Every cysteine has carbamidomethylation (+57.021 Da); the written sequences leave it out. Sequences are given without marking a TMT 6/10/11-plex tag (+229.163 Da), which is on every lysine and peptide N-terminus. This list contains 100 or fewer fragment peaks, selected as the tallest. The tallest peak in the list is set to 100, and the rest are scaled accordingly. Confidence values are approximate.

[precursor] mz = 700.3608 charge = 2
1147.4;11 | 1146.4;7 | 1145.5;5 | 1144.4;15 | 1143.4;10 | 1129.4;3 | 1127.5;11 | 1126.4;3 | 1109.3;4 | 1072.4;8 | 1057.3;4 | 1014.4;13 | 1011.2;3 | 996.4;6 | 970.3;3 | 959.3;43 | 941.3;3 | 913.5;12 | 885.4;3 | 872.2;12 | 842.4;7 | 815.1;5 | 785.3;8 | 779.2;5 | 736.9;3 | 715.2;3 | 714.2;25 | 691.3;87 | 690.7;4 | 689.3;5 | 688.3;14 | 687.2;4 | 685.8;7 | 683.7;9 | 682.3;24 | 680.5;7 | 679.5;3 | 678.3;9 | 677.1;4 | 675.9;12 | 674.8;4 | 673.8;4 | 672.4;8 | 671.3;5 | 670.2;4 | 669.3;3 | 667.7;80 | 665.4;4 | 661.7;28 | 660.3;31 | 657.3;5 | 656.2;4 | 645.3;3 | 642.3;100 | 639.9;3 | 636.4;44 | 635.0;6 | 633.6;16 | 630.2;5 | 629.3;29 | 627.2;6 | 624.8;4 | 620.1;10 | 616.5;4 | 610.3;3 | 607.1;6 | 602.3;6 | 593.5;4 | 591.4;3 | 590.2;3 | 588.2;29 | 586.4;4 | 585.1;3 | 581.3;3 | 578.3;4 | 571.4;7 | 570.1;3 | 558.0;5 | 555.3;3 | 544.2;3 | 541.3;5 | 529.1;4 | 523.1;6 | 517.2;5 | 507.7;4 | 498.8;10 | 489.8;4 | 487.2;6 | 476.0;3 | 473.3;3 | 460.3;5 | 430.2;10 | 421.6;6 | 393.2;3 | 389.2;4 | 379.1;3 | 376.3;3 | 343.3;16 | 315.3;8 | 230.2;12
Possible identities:
1. LSGTGS[Phospho]AGATIR [95%]
2. LSGT[Phospho]GSAGATIR [5%]
The peaks do not settle the modification site.
Modified residues: phosphorylation on S6
Error: -0.0 ppm
Explained intensity: 29%
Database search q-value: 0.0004
Species: Mus musculus
Neutral mass: 1398.707 Da
Residues the ladder does not order: T4-G5, S6-A7, T10-R12
Identified fragments, assuming the first: {"prec-H2O++": 691.3, "y11-H3PO4": 959.3, "b4 or y6": 588.2, "y8-H3PO4 or b6-H3PO4": 714.2, "b1": 343.3, "b10-H3PO4": 1014.4, "b9-H3PO4 or y9": 913.5, "b11-H3PO4": 1127.5, "b2": 430.2, "b7-H3PO4": 785.3, "a1": 315.3, "b8-H3PO4": 842.4, "b5-H2O": 627.2, "b3": 487.2, "y5": 517.2, "y4": 460.3, "y7-H3PO4": 657.3, "y3": 389.2, "y10": 970.3, "b5": 645.3}

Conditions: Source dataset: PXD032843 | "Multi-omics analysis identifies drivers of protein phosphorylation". The biological source of the sample is Mus musculus. The sample: strain: Collaborative Cross strains (mixed in multiplex); material: liver; treatment: fasted 6 hours; extract: Fe-NTA phosphopeptide enrichment; multiplexed samples: male and female mice of 58 Collaborative Cross strains plus pooled reference. Cleaved with trypsin. Fragmentation mode: CID. Low-resolution MS/MS; allow 0.5 m/z on fragment masses.